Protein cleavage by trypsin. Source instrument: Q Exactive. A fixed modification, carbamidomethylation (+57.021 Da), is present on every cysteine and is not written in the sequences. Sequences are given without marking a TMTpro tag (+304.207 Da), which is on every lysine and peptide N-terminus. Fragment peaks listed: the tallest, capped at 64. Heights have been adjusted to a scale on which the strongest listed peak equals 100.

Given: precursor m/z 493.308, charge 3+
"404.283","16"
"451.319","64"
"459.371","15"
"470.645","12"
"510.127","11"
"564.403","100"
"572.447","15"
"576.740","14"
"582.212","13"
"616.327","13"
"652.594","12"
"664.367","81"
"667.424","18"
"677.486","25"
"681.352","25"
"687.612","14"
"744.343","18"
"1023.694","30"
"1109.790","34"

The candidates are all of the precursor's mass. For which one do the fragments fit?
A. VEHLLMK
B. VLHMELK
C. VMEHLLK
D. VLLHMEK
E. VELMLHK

C (VMEHLLK).

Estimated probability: 0.98
Ion assignments: y2 = 564.403, b3 = 664.367, y1 = 451.319, y3 = 677.486, b1 = 404.283